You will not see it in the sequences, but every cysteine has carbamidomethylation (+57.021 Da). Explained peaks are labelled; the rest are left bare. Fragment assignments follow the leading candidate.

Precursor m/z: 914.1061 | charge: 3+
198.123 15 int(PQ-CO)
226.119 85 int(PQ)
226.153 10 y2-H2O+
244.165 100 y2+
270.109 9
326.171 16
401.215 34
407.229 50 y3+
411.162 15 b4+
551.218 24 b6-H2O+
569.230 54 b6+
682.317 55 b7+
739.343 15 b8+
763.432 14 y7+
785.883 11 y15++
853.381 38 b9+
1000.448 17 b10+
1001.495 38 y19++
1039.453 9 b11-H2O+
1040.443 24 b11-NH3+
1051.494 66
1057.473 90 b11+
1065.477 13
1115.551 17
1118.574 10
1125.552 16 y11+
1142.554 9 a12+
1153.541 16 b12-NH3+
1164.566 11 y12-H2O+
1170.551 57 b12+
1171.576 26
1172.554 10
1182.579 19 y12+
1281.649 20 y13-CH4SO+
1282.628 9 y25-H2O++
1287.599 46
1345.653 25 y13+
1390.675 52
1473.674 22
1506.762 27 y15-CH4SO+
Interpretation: GTHDSAIGNFGIPQYGGSM(ox)AGTVVYPK (confidence 0.99)
Formula: C121H182N32O39S | Monoisotopic mass: 2739.2963 Da | Error: +0.1 ppm | Matched intensity: 73% | Backbone bonds with an ion: 14 of 26 | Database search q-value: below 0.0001 | Observed mass: 2739.296 Da | Order taken from the database: G1-D4, S5-A6, P13-Q14, G17-A20, G21-V24, P26-K27

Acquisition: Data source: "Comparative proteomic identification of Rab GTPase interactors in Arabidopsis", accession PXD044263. Organism of origin: Arabidopsis thaliana. Sample details: strain: Col-0; material: roots; treatment: naphthyl acetic acid; dose: 5 µM; time: 3 days after treatment (17 days growth); medium: 0.3x Murashige and Skoog, 1% sucrose, liquid; extract: anti-GFP co-immunoprecipitation of crosslinked microsomes. The protein sample was treated with trypsin for digestion. Acquired on Q Exactive.